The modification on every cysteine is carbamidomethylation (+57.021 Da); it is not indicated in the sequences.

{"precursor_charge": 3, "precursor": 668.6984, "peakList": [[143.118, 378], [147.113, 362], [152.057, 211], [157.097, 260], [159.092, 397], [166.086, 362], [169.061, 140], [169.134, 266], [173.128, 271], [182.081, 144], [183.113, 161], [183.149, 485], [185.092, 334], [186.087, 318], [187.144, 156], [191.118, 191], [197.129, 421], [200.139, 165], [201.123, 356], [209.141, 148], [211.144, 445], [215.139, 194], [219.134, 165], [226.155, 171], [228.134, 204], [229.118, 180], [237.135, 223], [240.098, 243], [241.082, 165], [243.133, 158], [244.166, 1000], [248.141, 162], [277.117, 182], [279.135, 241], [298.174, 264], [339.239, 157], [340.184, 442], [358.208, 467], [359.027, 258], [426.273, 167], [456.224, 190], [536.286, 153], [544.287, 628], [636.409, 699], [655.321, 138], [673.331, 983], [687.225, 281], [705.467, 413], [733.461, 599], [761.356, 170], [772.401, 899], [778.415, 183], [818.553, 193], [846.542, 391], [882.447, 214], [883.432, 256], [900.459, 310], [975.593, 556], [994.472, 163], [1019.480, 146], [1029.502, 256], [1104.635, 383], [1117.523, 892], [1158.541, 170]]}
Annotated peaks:
y1: 147.113
y2: 244.166
y3: 358.208
y4: 544.287
y5: 673.331
y6: 772.401
y7: 900.459
y8: 1029.502
y9: 1158.541
b2: 185.092
b3: 298.174
b4: 426.273
b6: 636.409
b7: 733.461
b8: 846.542
b9: 975.593
b10: 1104.635
y2-H2O: 226.155
y5-H2O: 655.321
y7-H2O: 882.447
y7-NH3: 883.432
a2: 157.097
a7: 705.467
a8: 818.553
internal-PL-CO: 183.149
internal-QV-CO: 200.139
internal-VE-CO: 201.123
internal-PL: 211.144
internal-LE-CO: 215.139
internal-QV: 228.134
internal-VE: 229.118
internal-LE: 243.133
internal-PLK: 339.239
imm(W): 159.092
Suggested sequence: SPLKPLPLEEQVEWNPK [99%]
Modifications: none | Molecular formula: C93H146N22O27 | Error: +0.3 ppm | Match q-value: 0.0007 | Residues whose order the peaks leave open: S1-P2, P5-L6

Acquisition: Source organism: Mus musculus. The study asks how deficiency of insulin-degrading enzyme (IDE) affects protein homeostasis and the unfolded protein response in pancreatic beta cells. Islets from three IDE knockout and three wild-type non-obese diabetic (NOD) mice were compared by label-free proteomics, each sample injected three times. The sample: strain: NOD; material: pancreatic islets. Protease used: trypsin. For these measurements the instrument was timsTOF. The software merged each recognised isotope cluster into one peak at charge 1.